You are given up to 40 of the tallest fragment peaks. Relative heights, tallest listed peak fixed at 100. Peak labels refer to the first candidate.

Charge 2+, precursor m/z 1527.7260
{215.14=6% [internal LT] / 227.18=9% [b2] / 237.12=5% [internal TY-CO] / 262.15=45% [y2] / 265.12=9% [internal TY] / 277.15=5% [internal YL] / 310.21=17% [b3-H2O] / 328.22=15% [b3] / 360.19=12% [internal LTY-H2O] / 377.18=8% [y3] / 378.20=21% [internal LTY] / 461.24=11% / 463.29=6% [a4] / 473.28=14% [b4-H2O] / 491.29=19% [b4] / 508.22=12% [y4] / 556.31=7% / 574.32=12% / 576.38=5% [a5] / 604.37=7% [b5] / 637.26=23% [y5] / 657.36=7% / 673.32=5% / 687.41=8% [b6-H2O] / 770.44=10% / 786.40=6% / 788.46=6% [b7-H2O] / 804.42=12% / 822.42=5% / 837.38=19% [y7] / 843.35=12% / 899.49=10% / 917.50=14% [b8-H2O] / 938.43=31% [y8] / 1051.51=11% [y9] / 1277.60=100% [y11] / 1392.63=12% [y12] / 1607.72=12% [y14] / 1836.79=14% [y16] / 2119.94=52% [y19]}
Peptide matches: {"LLTYLTTEPSVNDSQDPEITSIEMDSR": "99%"}
Intensity explained: 84%; Source protein: UDP-N-acetylmuramoyl-L-alanyl-D-glutamate--2,6-diaminopimelate ligase (murE, Q03523); Protein positions: 6-32; Taxon: Bacillus subtilis; Neutral mass: 3053.437 Da

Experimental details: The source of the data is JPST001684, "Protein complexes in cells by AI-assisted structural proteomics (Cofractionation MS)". The sample was obtained from Bacillus subtilis subsp. subtilis str. 168. Sample details: strain: 168. Proteolysis was carried out with trypsin. MS instrument: Q Exactive.